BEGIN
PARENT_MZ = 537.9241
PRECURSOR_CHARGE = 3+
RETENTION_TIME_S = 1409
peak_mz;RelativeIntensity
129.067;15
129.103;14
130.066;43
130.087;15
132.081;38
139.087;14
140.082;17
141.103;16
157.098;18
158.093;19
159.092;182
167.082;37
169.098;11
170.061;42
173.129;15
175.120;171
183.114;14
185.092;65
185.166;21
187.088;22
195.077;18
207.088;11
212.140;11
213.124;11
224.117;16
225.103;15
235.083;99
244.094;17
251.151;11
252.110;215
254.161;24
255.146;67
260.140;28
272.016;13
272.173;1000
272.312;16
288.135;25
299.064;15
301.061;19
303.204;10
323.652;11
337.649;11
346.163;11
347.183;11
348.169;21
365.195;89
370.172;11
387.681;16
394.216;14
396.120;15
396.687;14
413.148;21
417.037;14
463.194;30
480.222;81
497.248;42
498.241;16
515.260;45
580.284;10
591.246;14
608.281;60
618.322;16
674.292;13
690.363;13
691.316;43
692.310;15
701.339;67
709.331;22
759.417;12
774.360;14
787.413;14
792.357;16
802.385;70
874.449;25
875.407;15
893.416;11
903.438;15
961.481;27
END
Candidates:
1. NHIDQTTTWQDPR	99%
Modifications: none
Chemical formula: C68H102N22O24
Precursor error: +4.2 ppm
Share of listed intensity explained: 74%
Bonds covered: 10 of 12
Protein: Transcriptional coactivator YAP1 (YAP1, P46937)
Species: Homo sapiens
Order not shown by the fragments: N1-H2, Q10-D11
Fragment annotation:
272.17  y(2)
252.11  b(2)
159.09  imm(W)
175.12  y(1)
235.08  b(2)-NH3
365.20  b(3)
480.22  b(4)
802.39  y(6)
255.15  y(2)-NH3
701.34  y(5)
608.28  b(5)
515.26  y(4)
691.32  b(6)-H2O
497.25  y(4)-H2O
463.19  b(4)-NH3
260.14  int. TW-CO
288.14  int. TW
254.16  y(2)-H2O
709.33  b(6)
348.17  b(3)-NH3
158.09  y(1)-NH3
244.09  int. DQ
224.12  a(2)
903.44  y(7)
396.69  b(7)-H2O(2+)
347.18  b(3)-H2O
346.16  b(6)-H2O(2+)
893.42  b(8)-H2O
251.15  int. HI
370.17  y(3)-NH3
580.28  a(5)

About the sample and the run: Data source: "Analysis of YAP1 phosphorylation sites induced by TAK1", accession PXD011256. The biological source of the sample is Homo sapiens. The sample: strain: HEK293T; material: cells; genotype: Flag-YAP with HA-TAK1 kinase-dead overexpression; extract: anti-Flag immunoprecipitate (YAP). Proteins were subjected to digestion with trypsin. Instrument: LTQ Orbitrap Elite, HCD.